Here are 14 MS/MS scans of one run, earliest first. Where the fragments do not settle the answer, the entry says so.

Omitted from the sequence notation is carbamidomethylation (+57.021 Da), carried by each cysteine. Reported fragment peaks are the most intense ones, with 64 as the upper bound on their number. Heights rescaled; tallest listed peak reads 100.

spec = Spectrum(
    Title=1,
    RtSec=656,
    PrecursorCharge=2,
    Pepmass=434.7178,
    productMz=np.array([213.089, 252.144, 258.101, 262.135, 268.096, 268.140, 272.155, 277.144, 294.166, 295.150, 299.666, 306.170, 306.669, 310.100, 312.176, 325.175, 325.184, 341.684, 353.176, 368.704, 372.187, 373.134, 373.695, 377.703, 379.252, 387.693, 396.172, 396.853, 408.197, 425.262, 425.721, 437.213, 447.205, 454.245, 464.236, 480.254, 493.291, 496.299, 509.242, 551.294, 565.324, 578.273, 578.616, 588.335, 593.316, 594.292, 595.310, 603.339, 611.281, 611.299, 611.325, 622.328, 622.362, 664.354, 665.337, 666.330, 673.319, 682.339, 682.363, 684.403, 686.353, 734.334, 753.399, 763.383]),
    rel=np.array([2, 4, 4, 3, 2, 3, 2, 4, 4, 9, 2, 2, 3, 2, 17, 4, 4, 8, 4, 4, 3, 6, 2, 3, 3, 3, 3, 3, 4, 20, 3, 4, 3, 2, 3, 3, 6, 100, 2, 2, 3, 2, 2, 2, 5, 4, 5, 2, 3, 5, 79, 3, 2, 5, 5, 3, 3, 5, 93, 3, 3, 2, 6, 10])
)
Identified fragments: 312.176 (y_2 +HR); 425.262 (y_3 +I); 496.299 (y_4 +A); 611.325 (y_5 +D); 306.170 (y_5^2+); 682.363 (y_6 +A); 341.684 (y_6^2+); 753.399 (y_7 +A); 373.134 (b_4); 294.166 (y_2-18); 295.150 (y_2-17); 593.316 (y_5-18); 594.292 (y_5-17); 664.354 (y_6-18); 665.337 (y_6-17); 437.213 (internal-DAIH)
Call: DAADAIHR
Match confidence: 0.99

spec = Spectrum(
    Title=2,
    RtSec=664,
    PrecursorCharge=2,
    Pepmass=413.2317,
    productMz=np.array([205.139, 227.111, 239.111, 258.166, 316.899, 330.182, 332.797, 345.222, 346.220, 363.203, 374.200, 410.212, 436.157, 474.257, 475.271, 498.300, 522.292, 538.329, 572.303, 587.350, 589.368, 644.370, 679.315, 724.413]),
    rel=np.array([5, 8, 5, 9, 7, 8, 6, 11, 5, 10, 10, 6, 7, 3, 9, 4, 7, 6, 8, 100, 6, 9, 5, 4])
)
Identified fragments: 587.350 (y_5); 724.413 (y_6 +H); 239.111 (b_2 +TH)
Call: THLAVER
Match confidence: 0.75

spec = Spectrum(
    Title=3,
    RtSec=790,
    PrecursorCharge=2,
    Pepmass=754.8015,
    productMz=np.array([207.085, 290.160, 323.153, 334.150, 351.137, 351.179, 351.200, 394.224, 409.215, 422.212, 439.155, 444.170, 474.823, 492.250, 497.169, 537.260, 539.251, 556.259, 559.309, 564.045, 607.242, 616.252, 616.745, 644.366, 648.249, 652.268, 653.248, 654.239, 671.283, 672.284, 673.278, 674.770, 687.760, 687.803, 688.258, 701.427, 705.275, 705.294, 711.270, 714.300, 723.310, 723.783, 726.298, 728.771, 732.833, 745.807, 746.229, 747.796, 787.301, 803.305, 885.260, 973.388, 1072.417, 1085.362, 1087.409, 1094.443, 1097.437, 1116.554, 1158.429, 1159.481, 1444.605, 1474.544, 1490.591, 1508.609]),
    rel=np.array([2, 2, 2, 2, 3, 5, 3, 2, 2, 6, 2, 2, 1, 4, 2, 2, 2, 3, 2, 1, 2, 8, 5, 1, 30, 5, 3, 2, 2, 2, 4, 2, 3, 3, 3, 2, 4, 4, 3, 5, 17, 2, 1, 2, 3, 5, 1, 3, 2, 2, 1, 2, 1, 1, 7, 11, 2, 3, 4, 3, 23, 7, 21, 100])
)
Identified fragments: 409.215 (y_3 +FSR); 556.259 (y_4 +M[+15.9949]); 671.283 (y_5 +D); 1087.409 (y_9); 1158.429 (y_10 +A); 648.249 (y_11^2+ +H); 705.275 (y_12^2+ +N); 351.179 (b_3 +VNH); 422.212 (b_4 +A); 652.268 (b_6 +DD); 723.310 (b_7 +A); 1094.443 (y_10-64); 616.252 (y_11-64^2+); 673.278 (y_12-64^2+); 334.150 (b_3-17); 705.294 (b_7-18); 394.224 (a_4); 745.807 (precursor-18^2+); 1508.609 (precursor); 439.155 (internal-HADD); 497.169 (internal-DM[+15.9949]FS)
Call: VNHADDADDM[+15.9949]FSR
Match confidence: 0.90

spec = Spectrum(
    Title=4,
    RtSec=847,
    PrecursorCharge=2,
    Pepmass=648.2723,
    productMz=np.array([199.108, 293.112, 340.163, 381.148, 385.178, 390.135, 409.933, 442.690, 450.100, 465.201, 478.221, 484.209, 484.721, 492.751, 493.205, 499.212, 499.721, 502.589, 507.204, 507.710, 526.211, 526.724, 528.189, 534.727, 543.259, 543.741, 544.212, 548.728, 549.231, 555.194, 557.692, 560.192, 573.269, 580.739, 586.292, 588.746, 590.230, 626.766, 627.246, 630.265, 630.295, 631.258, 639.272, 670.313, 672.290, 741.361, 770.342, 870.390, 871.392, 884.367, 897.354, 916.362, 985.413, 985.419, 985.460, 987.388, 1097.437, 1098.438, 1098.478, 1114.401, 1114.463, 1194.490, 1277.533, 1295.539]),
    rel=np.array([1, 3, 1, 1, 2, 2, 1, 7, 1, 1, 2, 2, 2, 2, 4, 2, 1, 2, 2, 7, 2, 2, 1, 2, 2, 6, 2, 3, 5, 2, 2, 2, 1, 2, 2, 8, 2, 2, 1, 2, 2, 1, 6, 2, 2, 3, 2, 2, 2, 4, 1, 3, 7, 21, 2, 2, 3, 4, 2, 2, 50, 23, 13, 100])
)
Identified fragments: 555.194 (y_4); 897.354 (y_7 +RDA); 1097.437 (y_9 +AE); 549.231 (y_9^2+); 1194.490 (y_10 +P); 199.108 (b_2 +TP); 670.313 (b_6); 741.361 (b_7 +A); 870.390 (b_8 +E); 985.419 (b_9 +D); 1114.463 (b_10 +E); 293.112 (y_2-18); 588.746 (y_10-18^2+); 484.209 (b_9-18^2+); 548.728 (b_10-18^2+); 639.272 (precursor-18^2+); 1295.539 (precursor); 871.392 (b_8 isotope); 1098.438 (y_9 isotope)
Call: TPAERDAEDEY
Match confidence: 0.99

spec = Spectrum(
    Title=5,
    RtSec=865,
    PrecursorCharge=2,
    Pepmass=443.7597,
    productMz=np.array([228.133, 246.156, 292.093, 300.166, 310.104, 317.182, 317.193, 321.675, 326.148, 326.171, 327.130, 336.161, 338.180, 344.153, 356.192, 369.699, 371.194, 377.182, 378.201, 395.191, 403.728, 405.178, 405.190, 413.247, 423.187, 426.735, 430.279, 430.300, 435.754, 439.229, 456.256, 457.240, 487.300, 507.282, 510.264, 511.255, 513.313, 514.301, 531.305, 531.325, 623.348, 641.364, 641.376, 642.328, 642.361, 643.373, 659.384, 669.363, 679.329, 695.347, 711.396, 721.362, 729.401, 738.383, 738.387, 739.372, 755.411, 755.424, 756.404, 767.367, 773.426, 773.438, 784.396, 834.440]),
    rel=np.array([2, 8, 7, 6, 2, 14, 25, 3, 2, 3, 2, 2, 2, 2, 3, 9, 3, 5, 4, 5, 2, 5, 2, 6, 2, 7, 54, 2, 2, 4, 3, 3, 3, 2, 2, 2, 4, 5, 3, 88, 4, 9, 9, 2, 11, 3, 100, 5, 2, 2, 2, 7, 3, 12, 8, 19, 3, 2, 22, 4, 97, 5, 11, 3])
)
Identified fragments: 246.156 (y_2 +AR); 317.193 (y_3 +A); 430.279 (y_4 +L); 531.325 (y_5 +T); 659.384 (y_6 +Q); 773.426 (y_7 +N); 228.133 (b_2 +IN); 356.192 (b_3 +Q); 457.240 (b_4 +T); 641.364 (b_6 +LA); 300.166 (y_3-17); 413.247 (y_4-17); 513.313 (y_5-18); 514.301 (y_5-17); 641.376 (y_6-18); 642.361 (y_6-17); 755.411 (y_7-18); 756.404 (y_7-17); 338.180 (b_3-18); 439.229 (b_4-18); 623.348 (b_6-18); 326.148 (internal-NQT-18); 344.153 (internal-NQT)
Call: INQTLAAR
Match confidence: 0.99

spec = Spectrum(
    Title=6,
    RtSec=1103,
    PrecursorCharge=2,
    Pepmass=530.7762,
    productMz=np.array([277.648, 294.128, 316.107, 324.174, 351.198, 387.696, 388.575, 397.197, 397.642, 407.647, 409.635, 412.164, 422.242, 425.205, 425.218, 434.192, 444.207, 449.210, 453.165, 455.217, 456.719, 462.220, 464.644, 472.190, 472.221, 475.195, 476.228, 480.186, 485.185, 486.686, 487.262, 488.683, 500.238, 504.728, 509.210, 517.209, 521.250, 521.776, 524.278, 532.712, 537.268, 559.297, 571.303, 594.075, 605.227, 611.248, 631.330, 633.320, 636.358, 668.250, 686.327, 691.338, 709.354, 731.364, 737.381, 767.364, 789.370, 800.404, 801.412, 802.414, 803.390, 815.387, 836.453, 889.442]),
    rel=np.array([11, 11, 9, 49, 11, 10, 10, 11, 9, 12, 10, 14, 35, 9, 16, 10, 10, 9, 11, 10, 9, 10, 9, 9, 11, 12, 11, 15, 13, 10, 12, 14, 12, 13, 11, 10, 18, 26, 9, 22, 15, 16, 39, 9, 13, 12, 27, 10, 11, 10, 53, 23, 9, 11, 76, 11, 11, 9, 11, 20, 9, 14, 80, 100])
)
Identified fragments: 351.198 (y_3 +GFK); 422.242 (y_4 +A); 537.268 (y_5 +D); 737.381 (y_7 +TV); 836.453 (y_8 +V); 487.262 (y_9^2+ +H); 425.218 (b_4); 524.278 (b_5 +V); 767.364 (b_8 +DAG); 521.776 (precursor-18^2+)
Call: SHVTVDAGFK
Match confidence: 0.99

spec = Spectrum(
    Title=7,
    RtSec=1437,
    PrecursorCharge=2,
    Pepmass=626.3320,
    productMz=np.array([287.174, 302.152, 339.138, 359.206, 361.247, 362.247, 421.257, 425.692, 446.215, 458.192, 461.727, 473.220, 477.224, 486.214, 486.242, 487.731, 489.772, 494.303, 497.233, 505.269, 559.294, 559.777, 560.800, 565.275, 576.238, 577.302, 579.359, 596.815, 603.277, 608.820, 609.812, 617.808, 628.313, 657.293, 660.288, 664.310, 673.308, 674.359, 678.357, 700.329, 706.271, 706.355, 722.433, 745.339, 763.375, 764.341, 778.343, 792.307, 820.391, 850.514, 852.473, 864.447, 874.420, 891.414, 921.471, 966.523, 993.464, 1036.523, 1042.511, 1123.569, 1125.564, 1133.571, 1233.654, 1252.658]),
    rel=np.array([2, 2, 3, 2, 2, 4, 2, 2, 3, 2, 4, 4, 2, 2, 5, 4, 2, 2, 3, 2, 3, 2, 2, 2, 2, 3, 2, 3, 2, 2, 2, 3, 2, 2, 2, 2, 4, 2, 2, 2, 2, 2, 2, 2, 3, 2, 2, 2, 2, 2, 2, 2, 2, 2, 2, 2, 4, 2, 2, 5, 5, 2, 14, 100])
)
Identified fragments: 361.247 (y_3 +TLK); 579.359 (y_5 +FA); 1036.523 (y_10); 1123.569 (y_11 +S); 287.174 (b_3 +KSA); 673.308 (b_7); 820.391 (b_8 +F); 891.414 (b_9 +A); 446.215 (b_9^2+); 487.731 (b_10-18^2+)
Call: KSADEAAFATLK
Match confidence: 0.90

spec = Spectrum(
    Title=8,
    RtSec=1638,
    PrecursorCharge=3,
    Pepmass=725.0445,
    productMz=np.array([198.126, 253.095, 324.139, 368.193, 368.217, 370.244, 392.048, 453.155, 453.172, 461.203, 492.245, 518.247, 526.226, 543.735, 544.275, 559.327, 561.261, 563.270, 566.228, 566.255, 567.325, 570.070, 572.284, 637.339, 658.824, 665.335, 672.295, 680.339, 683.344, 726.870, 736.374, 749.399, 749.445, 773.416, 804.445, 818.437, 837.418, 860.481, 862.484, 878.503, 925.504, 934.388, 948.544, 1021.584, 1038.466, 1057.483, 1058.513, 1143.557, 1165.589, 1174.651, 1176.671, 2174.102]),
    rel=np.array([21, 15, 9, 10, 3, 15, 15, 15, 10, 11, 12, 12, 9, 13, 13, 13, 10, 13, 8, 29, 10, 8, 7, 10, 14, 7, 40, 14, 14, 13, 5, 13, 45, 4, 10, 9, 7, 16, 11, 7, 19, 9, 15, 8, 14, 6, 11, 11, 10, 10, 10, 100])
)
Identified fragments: 749.445 (y_7); 948.544 (y_9 +AQ); 804.445 (y_16^2+); 925.504 (y_18^2+ +EI); 253.095 (b_2 +HD); 324.139 (b_3 +A); 453.172 (b_4 +E); 566.255 (b_5 +I); 665.335 (b_6 +V); 736.374 (b_7 +A); 837.418 (b_8 +T); 1057.483 (b_10 +YG); 860.481 (y_8-17); 637.339 (a_6); 368.193 (internal-PAAQ)
Call: HDAEIVATYGPAAQPHAVAVR
Match confidence: 0.99

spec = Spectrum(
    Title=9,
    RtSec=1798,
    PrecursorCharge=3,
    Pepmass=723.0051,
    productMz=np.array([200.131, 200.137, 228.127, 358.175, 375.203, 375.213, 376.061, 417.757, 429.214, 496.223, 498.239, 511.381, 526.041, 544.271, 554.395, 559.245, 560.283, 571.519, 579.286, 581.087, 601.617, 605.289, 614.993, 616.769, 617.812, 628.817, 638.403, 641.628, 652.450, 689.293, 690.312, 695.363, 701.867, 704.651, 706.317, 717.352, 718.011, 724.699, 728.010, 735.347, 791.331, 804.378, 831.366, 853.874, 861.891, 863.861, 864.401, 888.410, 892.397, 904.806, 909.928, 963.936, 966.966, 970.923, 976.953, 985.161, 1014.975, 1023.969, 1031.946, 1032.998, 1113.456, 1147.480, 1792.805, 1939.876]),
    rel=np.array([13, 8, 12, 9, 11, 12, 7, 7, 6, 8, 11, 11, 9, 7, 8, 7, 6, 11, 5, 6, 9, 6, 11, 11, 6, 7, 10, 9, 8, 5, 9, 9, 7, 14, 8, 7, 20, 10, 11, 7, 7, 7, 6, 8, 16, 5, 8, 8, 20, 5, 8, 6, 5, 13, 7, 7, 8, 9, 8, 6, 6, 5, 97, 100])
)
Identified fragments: 605.289 (y_6); 892.397 (y_9 +TGE); 804.378 (y_15^2+); 1792.805 (y_17 +AN); 1939.876 (y_18 +F); 375.203 (b_3 +NLF); 560.283 (b_5 +AN); 717.352 (b_13^2+); 888.410 (y_17-17^2+); 358.175 (b_3-17); 429.214 (b_4-17); 706.317 (b_6-17); 200.137 (a_2)
Call: NLFANYPDPDKTGESATNGR
Match confidence: 0.90

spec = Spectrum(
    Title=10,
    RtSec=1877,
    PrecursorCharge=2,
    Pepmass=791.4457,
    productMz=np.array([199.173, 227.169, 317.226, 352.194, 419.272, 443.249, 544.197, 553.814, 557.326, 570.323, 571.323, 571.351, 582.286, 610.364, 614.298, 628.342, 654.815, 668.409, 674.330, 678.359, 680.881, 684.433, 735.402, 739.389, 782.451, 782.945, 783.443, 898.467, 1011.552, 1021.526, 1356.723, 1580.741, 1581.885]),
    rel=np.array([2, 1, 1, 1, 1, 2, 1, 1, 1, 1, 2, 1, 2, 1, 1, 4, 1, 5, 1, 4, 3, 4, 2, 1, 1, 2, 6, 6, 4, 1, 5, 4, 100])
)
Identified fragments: 668.409 (y_6); 783.443 (y_7 +D); 898.467 (y_8 +D); 1011.552 (y_9 +I); 570.323 (y_10^2+ +K); 678.359 (y_12^2+ +TD); 443.249 (b_4); 571.351 (b_5 +K); 684.433 (b_6 +I); 680.881 (b_12-18^2+); 782.451 (precursor-18^2+); 782.945 (precursor-17^2+); 1581.885 (precursor)
Call: ILTDKIDDLHTLGK
Match confidence: 0.90

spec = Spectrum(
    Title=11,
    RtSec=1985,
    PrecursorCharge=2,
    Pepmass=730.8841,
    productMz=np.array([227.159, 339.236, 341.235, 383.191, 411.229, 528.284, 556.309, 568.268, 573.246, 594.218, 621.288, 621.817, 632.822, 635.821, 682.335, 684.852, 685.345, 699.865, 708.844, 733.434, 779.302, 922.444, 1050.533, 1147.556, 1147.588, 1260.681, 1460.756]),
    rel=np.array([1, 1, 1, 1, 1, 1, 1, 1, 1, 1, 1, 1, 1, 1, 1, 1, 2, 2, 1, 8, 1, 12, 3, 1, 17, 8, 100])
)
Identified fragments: 922.444 (y_8); 1050.533 (y_9 +K); 1147.588 (y_10 +P); 1260.681 (y_11 +L); 411.229 (b_4); 1460.756 (precursor); 339.236 (internal-LPK)
Call: AELPKPGEMSFVR
Match confidence: 0.90

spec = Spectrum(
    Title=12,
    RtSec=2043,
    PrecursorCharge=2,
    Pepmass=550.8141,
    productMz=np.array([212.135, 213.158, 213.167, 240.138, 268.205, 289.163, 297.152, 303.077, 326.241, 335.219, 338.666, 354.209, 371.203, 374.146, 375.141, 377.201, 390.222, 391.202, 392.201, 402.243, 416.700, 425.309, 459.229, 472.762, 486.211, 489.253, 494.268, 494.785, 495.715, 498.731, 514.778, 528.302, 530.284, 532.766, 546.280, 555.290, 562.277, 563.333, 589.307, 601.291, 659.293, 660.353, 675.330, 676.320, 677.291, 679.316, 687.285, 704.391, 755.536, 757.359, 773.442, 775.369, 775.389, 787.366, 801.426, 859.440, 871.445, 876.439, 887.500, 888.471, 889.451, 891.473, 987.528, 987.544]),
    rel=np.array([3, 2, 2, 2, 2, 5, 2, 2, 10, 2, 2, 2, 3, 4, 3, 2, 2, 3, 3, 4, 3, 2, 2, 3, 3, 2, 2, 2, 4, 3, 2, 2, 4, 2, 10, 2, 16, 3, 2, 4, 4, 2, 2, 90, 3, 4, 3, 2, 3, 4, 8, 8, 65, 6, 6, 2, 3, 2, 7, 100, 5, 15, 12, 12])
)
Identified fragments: 289.163 (y_3 +GGR); 402.243 (y_4 +L); 562.277 (y_5 +C); 676.320 (y_6 +N); 338.666 (y_6^2+); 775.389 (y_7 +V); 888.471 (y_8 +L); 987.544 (y_9 +V); 494.268 (y_9^2+); 213.158 (b_2 +IV); 326.241 (b_3 +L); 425.309 (b_4 +V); 659.293 (y_6-17); 871.445 (y_8-17); 374.146 (internal-VNC)
Call: IVLVNCLGGR
Match confidence: 0.99

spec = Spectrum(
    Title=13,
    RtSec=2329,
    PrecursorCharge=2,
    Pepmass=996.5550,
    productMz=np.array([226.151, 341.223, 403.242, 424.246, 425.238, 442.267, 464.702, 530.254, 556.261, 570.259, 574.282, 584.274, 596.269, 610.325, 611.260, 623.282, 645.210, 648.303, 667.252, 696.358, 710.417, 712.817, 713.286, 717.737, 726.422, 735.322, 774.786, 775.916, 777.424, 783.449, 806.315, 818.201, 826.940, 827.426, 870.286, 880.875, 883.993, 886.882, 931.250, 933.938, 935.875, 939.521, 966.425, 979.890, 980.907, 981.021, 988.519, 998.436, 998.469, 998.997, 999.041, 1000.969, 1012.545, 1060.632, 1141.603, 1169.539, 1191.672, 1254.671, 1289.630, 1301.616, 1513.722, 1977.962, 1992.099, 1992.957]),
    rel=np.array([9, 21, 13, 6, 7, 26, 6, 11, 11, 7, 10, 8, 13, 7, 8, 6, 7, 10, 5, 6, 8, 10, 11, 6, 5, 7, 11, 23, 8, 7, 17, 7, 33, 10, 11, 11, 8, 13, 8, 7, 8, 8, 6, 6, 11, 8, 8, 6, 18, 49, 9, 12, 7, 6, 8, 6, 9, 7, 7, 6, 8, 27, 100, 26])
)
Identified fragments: 726.422 (y_6); 783.449 (y_7 +G); 1012.545 (y_9 +TQ); 1141.603 (y_10 +E); 1254.671 (y_11 +I); 775.916 (y_15^2+); 939.521 (y_18^2+ +LIT); 341.223 (b_3 +NLI); 442.267 (b_4 +T); 425.238 (b_4-17)
Call: NLITPAGAIETQGPQVQVR
Match confidence: 0.90

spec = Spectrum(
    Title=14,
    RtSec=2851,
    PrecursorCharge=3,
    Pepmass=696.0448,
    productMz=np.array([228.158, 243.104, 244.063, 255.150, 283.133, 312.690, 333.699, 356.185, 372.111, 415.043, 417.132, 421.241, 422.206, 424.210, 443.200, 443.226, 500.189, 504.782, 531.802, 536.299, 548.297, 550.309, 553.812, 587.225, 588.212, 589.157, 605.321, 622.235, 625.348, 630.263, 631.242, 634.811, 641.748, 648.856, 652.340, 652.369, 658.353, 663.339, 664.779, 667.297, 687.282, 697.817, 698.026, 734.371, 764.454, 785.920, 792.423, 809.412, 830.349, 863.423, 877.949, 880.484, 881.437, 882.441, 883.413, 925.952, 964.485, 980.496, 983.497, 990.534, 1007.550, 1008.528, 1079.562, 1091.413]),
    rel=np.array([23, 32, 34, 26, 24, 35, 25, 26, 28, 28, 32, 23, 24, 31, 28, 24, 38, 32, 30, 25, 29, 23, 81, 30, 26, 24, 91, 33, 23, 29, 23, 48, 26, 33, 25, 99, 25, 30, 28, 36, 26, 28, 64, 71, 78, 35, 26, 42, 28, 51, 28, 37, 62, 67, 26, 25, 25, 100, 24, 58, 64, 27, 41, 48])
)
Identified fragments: 548.297 (y_5); 605.321 (y_6 +G); 734.371 (y_7 +E); 881.437 (y_8 +F); 980.496 (y_9 +V); 1079.562 (y_10 +V); 652.369 (b_6); 1007.550 (b_9 +INQ); 863.423 (y_8-18); 652.340 (y_12-18^2+); 990.534 (b_9-17); 882.441 (y_8 isotope)
Call: VVENPIINQVVFEGNSSLK
Match confidence: 0.90

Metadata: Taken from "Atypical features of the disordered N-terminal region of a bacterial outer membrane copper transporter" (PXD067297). Source species: Caulobacter vibrioides NA1000. Caulobacter vibrioides strains with mutated or truncated PcoB (outer membrane copper transporter) and PcoA were compared by proteomics of periplasmic/outer membrane fractions. The study asks how the PcoB N-terminal domain affects PcoA and PcoB abundance and stability. Recorded for this sample: strain: NA1000; medium: PYE. Proteolysis was carried out with trypsin. Spectra from timsTOF Pro.